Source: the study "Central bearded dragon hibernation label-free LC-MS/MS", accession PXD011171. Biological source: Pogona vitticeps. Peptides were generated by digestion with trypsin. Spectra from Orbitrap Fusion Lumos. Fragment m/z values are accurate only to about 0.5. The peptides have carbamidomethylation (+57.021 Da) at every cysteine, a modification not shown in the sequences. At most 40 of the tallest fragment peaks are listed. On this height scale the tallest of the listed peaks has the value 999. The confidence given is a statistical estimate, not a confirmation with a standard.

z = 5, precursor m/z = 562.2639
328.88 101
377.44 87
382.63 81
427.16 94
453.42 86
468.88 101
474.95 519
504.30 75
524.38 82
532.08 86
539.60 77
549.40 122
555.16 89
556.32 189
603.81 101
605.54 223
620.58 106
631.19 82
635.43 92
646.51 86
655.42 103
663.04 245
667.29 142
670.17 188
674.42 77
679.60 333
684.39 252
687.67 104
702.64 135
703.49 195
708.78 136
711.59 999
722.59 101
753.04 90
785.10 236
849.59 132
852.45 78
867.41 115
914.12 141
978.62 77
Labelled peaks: y7 867.41; y10^2 +LTK 605.54; y11^2 +D 663.04; y12^2 +P 711.59; y12^3 474.95; y13^2 +F 785.10; y14^2 +E 849.59; y15^2 +E 914.12; y16^2 +E 978.62; y18^3 +PA 708.78; b5 684.39; b7 +PA 852.45; b10^2 +EEE 620.58; b5-NH3 667.29
Suggested sequence: YKMNFPAEEEFPDLTKHNNHM(ox)AK
Certainty: 90%
Chemical formula: C124H183N33O38S2; Backbone bonds with an ion: 9 of 22; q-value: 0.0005; Protein: Creatine kinase M-type (CKM, A0A6J0T6F6); Organism: Pogona vitticeps; Precursor neutral mass: 2806.283 Da